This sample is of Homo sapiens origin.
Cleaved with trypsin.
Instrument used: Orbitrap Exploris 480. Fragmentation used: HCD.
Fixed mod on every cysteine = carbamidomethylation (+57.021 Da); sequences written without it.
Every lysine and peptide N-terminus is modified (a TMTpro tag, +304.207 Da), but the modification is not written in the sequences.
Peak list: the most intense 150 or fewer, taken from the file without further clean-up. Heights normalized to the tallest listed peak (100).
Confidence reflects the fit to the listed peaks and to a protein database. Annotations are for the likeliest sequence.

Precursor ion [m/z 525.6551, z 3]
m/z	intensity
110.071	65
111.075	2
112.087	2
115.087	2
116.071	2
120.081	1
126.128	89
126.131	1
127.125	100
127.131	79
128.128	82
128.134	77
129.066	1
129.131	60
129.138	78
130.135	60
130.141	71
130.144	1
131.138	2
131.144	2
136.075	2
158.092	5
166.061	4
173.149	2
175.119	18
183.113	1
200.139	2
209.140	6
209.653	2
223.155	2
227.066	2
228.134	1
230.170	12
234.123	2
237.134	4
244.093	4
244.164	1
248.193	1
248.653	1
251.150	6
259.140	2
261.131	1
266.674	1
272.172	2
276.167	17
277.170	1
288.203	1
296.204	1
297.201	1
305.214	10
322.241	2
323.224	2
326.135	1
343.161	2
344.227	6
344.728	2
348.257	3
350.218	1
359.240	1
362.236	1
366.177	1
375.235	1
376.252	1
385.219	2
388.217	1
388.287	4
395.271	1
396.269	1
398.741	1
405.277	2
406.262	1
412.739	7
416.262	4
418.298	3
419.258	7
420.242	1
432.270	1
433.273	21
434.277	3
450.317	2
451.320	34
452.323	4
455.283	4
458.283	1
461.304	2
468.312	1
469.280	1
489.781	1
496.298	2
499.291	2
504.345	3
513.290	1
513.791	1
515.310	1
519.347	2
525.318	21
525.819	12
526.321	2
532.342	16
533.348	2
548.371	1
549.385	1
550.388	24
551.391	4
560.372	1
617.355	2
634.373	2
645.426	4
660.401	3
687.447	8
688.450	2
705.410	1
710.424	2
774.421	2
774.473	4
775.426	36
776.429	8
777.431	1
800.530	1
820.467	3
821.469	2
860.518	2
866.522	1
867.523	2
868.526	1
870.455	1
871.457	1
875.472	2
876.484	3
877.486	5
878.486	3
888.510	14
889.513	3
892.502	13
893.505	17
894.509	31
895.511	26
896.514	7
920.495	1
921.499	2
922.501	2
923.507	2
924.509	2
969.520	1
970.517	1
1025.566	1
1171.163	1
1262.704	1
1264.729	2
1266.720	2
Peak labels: 127.125 -> reporter ion | 126.128 -> reporter ion | 128.128 -> reporter ion | 127.131 -> reporter ion | 129.138 -> reporter ion | 128.134 -> reporter ion | 130.141 -> reporter ion | 110.071 -> Imm-H | 130.135 -> reporter ion | 129.131 -> reporter ion | 775.426 -> b4 | 451.320 -> y1 | 550.388 -> y2 | 433.273 -> b1 | 532.342 -> b2 | 888.510 -> b5 | 305.214 -> tag ion | 776.429 -> b4 isotope | 687.447 -> y3 | 344.227 -> y3²⁺ | 209.140 -> int HV-CO | 251.150 -> int LH | 452.323 -> y1 isotope | 237.134 -> int HV | 244.093 -> int QD | 551.391 -> y2 isotope | 889.513 -> b5 isotope | 660.401 -> b3 | 504.345 -> a2 | 434.277 -> b1 isotope | 405.277 -> a1 | 131.138 -> reporter ion | 111.075 -> Imm-H isotope | 343.161 -> int VQD | 533.348 -> b2 isotope | 860.518 -> a5 | 223.155 -> int LH-CO | 131.144 -> reporter ion | 344.728 -> y3²⁺ isotope | 200.139 -> int VQ-CO | 688.450 -> y3 isotope | 513.791 -> b6²⁺ isotope | 800.530 -> y4 | 350.218 -> int LHV | 366.177 -> int DLH | 228.134 -> int VQ | 515.310 -> b2-NH3 | 130.144 -> reporter ion | 126.131 -> reporter ion | 513.290 -> b6²⁺ | 458.283 -> y5²⁺ | 777.431 -> b4 2nd isotope | 1025.566 -> b6
Putative IDs:
1. QVQDLHVK 99%
Mods: only the fixed ones; Error: -0.2 ppm; Bond coverage: 7 of 7; Protein match: Protein Hook homolog 1 (HOOK1, Q9UJC3); Location: 377-384; Protein's organism: Homo sapiens; Neutral mass: 1573.943 Da